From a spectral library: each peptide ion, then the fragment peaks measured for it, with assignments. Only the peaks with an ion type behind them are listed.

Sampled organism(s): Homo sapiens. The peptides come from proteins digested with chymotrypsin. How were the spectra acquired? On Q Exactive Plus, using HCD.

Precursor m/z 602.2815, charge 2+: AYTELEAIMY
-----
'104.05','786' <immonium M>
'136.08','854' <immonium Y>
'182.08','1000' <y1>
'185.13','61' <internal AI>
'201.09','86' <internal EA>
'207.11','258' <a2>
'231.10','68' <internal TE>
'235.11','141' <b2>
'243.13','65' <internal EL>
'265.12','61' <internal YT>
'313.12','526' <y2>
'314.17','200' <internal LEA>
'318.14','78' <b3-H2O>
'443.21','58' <internal ELEA>
'447.19','94' <b4-H2O>
'560.27','64' <b5-H2O>
'578.28','60' <b5>
'689.31','86' <b6-H2O>
'707.32','94' <b6>
'760.35','184' <b7-H2O>
'778.36','207' <b7>
-----
Chance of being right: 0.99

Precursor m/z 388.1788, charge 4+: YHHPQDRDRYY
-----
'110.07','707' <immonium H>
'136.08','1000' <immonium Y>
'219.60','58' <b3^2>
'247.13','74' <internal HH-CO>
'275.12','124' <internal HH>
'301.13','201' <b2>
'347.41','72' <y10^4>
'347.66','53' <y10^4+i>
'371.51','319' <y8^3>
'417.20','54' <y9^3>
'417.53','55' <y9^3+i>
'420.18','81' <b3-H2O>
'438.19','84' <b3>
'444.21','57' <y6^2>
'462.88','184' <y10^3>
'499.72','48' <y7-NH3^2>
'508.23','223' <y7^2>
'548.25','55' <y8-NH3^2>
'556.76','659' <y8^2>
'625.29','193' <y9^2>
-----
Chance of being right: 0.99

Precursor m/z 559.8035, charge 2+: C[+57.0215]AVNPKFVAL
-----
'120.08','322' <immonium F>
'132.10','545' <y1>
'133.04','269' <a1>
'171.11','97' <internal AV>
'203.14','486' <y2>
'204.08','1000' <a2>
'219.15','160' <internal FV-CO>
'226.15','332' <internal PK>
'232.07','968' <b2>
'247.14','85' <internal FV>
'303.15','88' <a3>
'331.14','581' <b3>
'340.20','87' <internal NPK>
'373.22','106' <internal PKF>
'445.18','202' <b4>
'472.29','197' <internal PKFV>
'487.26','120' <internal NPKF>
'543.33','298' <internal PKFVA>
'674.42','313' <y6>
'788.47','83' <y7>
'800.38','105' <b7-NH3>
'817.40','172' <b7>
'887.53','89' <y8>
'916.47','196' <b8>
'987.50','81' <b9>
-----
Chance of being right: 0.99

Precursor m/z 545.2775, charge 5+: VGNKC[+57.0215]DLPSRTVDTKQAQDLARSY
-----
'101.07','100' <immonium Q>
'129.10','493' <a2>
'136.08','90' <immonium Y>
'157.10','94' <b2>
'337.65','170' <b6^2>
'496.25','375' <y4>
'609.33','227' <y5>
'640.83','267' <y11^2>
'646.00','1000' <y17^3>
'656.34','289' <internal PSRTVD>
'674.29','412' <b6>
'683.70','133' <y18^3>
'724.36','347' <y6>
'775.38','198' <y20^3>
'852.42','192' <y7>
'923.46','327' <y8>
'1051.52','124' <y9>
-----
Chance of being right: 0.99

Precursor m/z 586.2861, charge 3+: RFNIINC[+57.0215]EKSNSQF
-----
'101.07','205' <immonium Q>
'102.06','114' <immonium E>
'120.08','1000' <immonium F>
'166.09','574' <y1>
'277.12','122' <y2-NH3>
'418.22','250' <b3>
'503.31','267' <a4>
'531.30','930' <b4>
'616.39','117' <a5>
'644.39','394' <b5>
'688.84','105' <b11^2>
'758.43','186' <b6>
'1047.49','174' <b8>
-----
Chance of being right: 0.99